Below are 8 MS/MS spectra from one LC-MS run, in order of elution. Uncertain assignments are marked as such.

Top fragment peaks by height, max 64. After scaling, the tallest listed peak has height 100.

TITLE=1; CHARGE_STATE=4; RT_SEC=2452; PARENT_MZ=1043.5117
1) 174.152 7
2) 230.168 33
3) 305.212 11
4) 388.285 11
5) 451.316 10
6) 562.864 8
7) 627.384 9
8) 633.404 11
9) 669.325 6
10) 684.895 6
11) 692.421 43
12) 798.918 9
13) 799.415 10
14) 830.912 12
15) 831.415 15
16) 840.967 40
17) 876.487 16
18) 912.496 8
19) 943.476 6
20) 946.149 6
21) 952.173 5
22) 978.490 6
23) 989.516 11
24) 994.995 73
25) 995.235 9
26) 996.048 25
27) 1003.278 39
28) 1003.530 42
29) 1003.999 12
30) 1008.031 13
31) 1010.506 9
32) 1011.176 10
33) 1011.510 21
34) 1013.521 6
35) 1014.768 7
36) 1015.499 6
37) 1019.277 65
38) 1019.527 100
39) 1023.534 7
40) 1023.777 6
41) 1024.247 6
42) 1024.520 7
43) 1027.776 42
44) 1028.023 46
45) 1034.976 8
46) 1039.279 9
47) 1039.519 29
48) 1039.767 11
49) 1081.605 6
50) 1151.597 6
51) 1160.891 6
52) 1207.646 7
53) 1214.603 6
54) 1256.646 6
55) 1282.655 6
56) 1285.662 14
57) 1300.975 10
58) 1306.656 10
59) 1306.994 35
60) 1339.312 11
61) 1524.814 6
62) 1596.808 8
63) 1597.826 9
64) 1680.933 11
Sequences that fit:
  (+42.01)-M(+15.99)EEGGRDK(+304.21)APVQPQQS(+79.97)PAAAPGGTDEK(+304.21)PSGK(+304.21) [fairly confident]
PTMs: acetylation on the N-terminus, oxidation on M1, a TMTpro tag on K8, phosphorylation on S16, a TMTpro tag on K27 and a TMTpro tag on K31
Organism: Homo sapiens
Peaks accounted for:
tag ion 305.212
y1 451.316
y5(2+) 562.864
y6(2+) 627.384
y7(2+) 684.895
y4 692.421
b12(2+) 830.912
b12(2+) isotope 831.415
y11(2+) 840.967
y12(2+) 876.487
y15(2+) 996.048
b12-64 1596.808
y11 1680.933

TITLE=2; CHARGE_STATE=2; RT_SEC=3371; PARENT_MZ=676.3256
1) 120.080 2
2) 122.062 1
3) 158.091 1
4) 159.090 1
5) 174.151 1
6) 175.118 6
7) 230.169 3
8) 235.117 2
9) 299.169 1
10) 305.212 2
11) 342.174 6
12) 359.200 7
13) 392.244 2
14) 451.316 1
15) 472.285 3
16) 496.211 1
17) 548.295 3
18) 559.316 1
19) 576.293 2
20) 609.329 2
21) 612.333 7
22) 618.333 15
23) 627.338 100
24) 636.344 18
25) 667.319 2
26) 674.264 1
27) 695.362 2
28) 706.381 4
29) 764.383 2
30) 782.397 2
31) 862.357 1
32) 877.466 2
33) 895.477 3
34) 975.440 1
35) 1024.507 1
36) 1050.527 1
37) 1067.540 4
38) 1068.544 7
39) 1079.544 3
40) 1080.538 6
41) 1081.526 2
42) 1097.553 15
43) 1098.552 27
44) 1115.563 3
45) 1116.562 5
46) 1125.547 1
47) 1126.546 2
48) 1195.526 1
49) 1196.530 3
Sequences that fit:
  (+304.21)-SSS(+79.97)FSLPSR [tentative]
  (+304.21)-SS(+79.97)SFSLPSR [tentative]
The fragments leave the site open.
Peaks accounted for, assuming the first:
imm(F) 120.080
y1-17 158.091
y1 175.118
tag ion 305.212
y3-17 342.174
y3 359.200
b1 392.244
y4 472.285
b3-98 548.295
y5 559.316
precursor-98(2+) 627.338
precursor-18(2+) 667.319
b4-98 695.362
y6 706.381
b5-98 782.397
b5-18 862.357
b6-98 895.477
b6-18 975.440

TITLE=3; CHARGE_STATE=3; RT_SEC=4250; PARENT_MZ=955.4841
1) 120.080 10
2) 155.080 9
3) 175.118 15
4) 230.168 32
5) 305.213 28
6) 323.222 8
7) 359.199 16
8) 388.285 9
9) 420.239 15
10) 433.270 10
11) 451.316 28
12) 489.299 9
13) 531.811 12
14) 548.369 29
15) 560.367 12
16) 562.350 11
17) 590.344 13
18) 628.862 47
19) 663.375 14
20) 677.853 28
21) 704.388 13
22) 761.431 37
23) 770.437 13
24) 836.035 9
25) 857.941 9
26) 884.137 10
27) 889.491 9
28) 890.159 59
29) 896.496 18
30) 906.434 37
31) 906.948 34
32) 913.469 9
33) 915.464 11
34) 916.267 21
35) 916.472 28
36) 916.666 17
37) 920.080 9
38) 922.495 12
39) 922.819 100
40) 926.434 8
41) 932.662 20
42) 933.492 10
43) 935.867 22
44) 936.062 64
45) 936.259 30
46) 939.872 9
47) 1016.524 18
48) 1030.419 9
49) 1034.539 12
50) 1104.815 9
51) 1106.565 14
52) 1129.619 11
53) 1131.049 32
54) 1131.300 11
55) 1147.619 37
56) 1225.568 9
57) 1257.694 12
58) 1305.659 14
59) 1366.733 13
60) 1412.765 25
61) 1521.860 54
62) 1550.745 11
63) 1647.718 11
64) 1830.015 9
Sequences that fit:
  (+304.21)-DGLNQTTIPVS(+79.97)PPS(+79.97)TTK(+304.21)PSR [tentative]
  (+304.21)-DGLNQTTIPVS(+79.97)PPST(+79.97)TK(+304.21)PSR [doubtful]
  (+304.21)-DGLNQTTIPVS(+79.97)PPSTT(+79.97)K(+304.21)PSR [doubtful]
The fragments leave the site open.
Organism: Homo sapiens
Peaks accounted for, assuming the first:
y1 175.118
tag ion 305.213
y3 359.199
b1 420.239
y7-98(2+) 531.811
a3 562.350
b3 590.344
y9-98(2+) 628.862
y9(2+) 677.853
b4 704.388
y13-18(2+) 906.948
b6-17 916.472
precursor-98(3+) 922.819
b6 933.492
b7-18 1016.524
b7 1034.539
b8-18 1129.619
b8 1147.619
b11-98 1412.765

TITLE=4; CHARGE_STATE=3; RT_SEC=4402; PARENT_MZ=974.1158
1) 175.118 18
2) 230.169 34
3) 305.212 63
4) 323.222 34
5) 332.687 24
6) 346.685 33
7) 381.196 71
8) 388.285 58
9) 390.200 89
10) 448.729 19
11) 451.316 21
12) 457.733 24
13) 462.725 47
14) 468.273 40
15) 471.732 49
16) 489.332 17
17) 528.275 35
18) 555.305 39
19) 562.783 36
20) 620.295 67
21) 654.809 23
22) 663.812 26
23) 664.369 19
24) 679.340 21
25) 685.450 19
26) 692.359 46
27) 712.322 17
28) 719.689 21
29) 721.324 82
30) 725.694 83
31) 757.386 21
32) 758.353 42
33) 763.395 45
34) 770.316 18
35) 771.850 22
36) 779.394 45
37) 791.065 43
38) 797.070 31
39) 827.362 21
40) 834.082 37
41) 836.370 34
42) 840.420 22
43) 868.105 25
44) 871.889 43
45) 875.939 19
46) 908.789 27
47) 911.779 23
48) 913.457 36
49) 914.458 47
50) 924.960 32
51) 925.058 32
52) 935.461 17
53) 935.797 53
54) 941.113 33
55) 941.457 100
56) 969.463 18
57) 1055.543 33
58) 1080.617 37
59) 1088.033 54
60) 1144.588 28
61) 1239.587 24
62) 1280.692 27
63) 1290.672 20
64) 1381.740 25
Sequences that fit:
  (+304.21)-YSHSYLS(+79.97)DSDTEAK(+304.21)LTETNA [fairly confident]
PTMs: a TMTpro tag on the N-terminus, phosphorylation on S7 and a TMTpro tag on K14
Organism: Homo sapiens
Peaks accounted for:
tag ion 305.212
b3(2+) 346.685
b4-18(2+) 381.196
b4(2+) 390.200
b5-18(2+) 462.725
b1 468.273
b5(2+) 471.732
b6(2+) 528.275
b2 555.305
b7-98(2+) 562.783
b8-98(2+) 620.295
b9-98(2+) 663.812
a3 664.369
b3 692.359
b10-98(2+) 721.324
b10(2+) 770.316
b11-98(2+) 771.850
b4 779.394
b12-98(2+) 836.370
b13-98(2+) 871.889
precursor-98(3+) 941.457
b6 1055.543
y7 1080.617
b14-98(2+) 1088.033
b15-98(2+) 1144.588
b8-98 1239.587
y9 1280.692
y10 1381.740

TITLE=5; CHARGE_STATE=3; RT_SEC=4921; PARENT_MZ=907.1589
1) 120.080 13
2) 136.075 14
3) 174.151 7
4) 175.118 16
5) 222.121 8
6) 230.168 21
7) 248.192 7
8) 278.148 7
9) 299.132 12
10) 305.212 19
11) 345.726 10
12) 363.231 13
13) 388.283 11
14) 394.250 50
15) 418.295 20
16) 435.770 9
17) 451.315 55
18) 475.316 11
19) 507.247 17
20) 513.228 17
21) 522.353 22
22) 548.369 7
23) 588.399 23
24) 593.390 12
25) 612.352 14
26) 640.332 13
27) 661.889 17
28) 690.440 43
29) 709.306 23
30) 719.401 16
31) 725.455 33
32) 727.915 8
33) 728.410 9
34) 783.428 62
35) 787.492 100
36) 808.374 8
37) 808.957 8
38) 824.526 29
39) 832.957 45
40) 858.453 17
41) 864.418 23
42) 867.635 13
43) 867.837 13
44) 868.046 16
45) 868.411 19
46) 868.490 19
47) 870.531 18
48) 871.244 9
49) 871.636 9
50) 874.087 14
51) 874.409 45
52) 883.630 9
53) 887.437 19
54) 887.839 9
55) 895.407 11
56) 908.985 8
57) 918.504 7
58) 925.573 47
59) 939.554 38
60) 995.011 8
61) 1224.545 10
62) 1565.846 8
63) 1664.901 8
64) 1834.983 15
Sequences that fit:
  (+304.21)-LGLHVTPSNVDQVST(+79.97)PPAAK(+304.21) [fairly confident]
PTMs: a TMTpro tag on the N-terminus, phosphorylation on T15 and a TMTpro tag on K20
Organism: Homo sapiens
Peaks accounted for:
int(PSN) 299.132
tag ion 305.212
y4(2+) 345.726
b4(2+) 363.231
y5(2+) 394.250
b1 418.295
y6-98(2+) 435.770
y1 451.315
b2 475.316
int(PSNVD) 513.228
y2 522.353
b3 588.399
y3 593.390
b9(2+) 612.352
b10(2+) 661.889
y4 690.440
b11(2+) 719.401
b4 725.455
b12(2+) 783.428
y5 787.492
b5 824.526
b13(2+) 832.957
y6-98 870.531
b6 925.573
b12 1565.846
b13 1664.901
b15-98 1834.983

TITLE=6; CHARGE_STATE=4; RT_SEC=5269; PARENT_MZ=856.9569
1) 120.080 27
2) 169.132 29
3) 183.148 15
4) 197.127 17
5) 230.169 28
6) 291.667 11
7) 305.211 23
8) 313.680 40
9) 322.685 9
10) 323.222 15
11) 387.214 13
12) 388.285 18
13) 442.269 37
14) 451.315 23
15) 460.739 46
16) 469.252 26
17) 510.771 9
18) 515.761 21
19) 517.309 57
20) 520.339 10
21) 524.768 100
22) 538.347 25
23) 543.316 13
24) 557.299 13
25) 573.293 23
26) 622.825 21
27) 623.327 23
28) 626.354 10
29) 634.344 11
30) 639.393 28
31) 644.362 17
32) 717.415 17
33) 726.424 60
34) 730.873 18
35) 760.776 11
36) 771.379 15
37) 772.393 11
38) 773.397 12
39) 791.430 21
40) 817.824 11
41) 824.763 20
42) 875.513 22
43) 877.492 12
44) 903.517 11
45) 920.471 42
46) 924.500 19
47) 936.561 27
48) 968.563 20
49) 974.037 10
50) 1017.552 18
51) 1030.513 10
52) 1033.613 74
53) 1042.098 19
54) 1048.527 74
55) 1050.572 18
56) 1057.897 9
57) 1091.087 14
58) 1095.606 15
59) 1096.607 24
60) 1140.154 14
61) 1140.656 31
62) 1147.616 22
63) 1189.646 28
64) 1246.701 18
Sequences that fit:
  (+304.21)-HTTFEQPVFSVSK(+304.21)QS(+79.97)PPISTSK(+304.21) [leaning]
  (+304.21)-HTTFEQPVFSVS(+79.97)K(+304.21)QSPPISTSK(+304.21) [doubtful]
The fragments leave the site open.
Organism: Homo sapiens
Peaks accounted for, assuming the first:
imm(F) 120.080
int(PV-28) 169.132
int(PV) 197.127
tag ion 305.211
b3-18(2+) 313.680
b3(2+) 322.685
b4-18(2+) 387.214
b1 442.269
y1 451.315
b5(2+) 460.739
b6-18(2+) 515.761
y7(2+) 517.309
y2-18 520.339
b6(2+) 524.768
y2 538.347
b2 543.316
b7(2+) 573.293
b8(2+) 622.825
b8(2+) isotope 623.327
b3-18 626.354
y3 639.393
b3 644.362
y4 726.424
b10-18(2+) 730.873
b4 791.430
y11-98(2+) 875.513
b5 920.471
y11(2+) 924.500
y6 936.561
y13-98(2+) 968.563
y12(2+) 974.037
y13(2+) 1017.552
b6-18 1030.513
y7 1033.613
y14-98(2+) 1042.098
b6 1048.527
y14(2+) 1091.087
y16-98(2+) 1140.154
y16-98(2+) isotope 1140.656
b15-98(2+) 1147.616

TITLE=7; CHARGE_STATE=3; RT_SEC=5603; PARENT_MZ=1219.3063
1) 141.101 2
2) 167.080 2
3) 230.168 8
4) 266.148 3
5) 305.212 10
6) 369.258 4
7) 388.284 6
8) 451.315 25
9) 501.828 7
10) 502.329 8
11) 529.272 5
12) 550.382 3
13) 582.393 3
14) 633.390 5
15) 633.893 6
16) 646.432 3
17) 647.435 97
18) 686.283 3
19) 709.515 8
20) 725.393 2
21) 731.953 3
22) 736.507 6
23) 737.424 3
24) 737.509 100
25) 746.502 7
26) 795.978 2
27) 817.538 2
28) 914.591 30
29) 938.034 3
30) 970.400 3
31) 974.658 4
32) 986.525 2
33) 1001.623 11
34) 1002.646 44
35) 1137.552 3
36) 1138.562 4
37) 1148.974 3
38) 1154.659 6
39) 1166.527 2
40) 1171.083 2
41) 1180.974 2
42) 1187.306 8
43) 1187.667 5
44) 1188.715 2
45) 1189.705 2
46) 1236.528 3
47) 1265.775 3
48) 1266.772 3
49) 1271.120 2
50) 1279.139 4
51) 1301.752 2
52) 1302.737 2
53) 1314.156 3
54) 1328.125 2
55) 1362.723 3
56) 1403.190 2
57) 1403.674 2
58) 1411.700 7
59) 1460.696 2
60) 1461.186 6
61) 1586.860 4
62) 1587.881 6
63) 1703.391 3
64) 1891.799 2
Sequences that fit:
  (+304.21)-K(+304.21)PPAPPS(+79.97)PVQSQS(+79.97)PSTNWSPAVPVK(+304.21) [leaning]
  (+304.21)-K(+304.21)PPAPPS(+79.97)PVQS(+79.97)QSPSTNWSPAVPVK(+304.21) [doubtful]
The fragments leave the site open.
Peaks accounted for, assuming the first:
int(PPA) 266.148
tag ion 305.212
b1(2+) 369.258
y1 451.315
b4(2+) 501.828
b4(2+) isotope 502.329
y2 550.382
b7-98(2+) 633.390
b7-98(2+) isotope 633.893
y3 647.435
int(PPS(+79.97)PVQ) 686.283
a1 709.515
b1 737.509
y4 746.502
y5 817.538
y6 914.591
a4 974.658
b13-98(2+) 986.525
y7 1001.623
b4 1002.646
y18-17(2+) 1138.562
b7-98 1265.775
b7-98 isotope 1266.772
b18-98(2+) 1279.139
y9 1301.752
y22-98(2+) 1314.156
b18(2+) 1328.125
y12 1586.860

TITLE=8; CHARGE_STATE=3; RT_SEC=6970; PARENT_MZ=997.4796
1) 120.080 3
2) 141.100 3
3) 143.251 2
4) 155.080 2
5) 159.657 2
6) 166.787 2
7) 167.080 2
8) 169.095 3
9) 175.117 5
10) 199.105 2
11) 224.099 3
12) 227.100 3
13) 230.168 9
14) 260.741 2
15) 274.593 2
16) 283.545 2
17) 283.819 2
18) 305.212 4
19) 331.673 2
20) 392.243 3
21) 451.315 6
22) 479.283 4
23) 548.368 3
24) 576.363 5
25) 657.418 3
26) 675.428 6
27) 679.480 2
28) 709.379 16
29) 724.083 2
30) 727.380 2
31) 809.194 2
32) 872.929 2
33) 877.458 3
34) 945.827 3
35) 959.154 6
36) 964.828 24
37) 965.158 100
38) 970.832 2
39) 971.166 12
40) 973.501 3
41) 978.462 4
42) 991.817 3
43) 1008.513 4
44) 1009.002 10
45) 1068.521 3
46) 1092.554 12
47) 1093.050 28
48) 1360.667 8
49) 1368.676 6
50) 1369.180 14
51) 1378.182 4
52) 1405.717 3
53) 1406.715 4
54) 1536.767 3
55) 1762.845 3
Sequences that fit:
  (+304.21)-STFS(+79.97)PAPRPEMPGTVEVESTFLAR [fairly confident]
PTMs: a TMTpro tag on the N-terminus and phosphorylation on S4
Organism: Homo sapiens
Peaks accounted for:
imm(F) 120.080
y1 175.117
tag ion 305.212
b1 392.243
b4-98 709.379
y16-18(2+) 872.929
b6-98 877.458
precursor-98(3+) 964.828
precursor-17(3+) 991.817
y18(2+) 1008.513
y20(2+) 1092.554
y20(2+) isotope 1093.050
y13 1405.717
y13 isotope 1406.715
y14 1536.767
y16 1762.845

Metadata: The study's record names Homo sapiens and Bos taurus. Recorded for this sample: strain: Expi293; material: cell line tryptic peptides; treatment: pooled quench conditions; extract: phosphopeptide enriched (Zr IMAC); pooled channels: Tris, hydroxylamine, methylamine quench. For digestion, trypsin was used. Note that the data were acquired on Orbitrap Ascend with HCD fragmentation.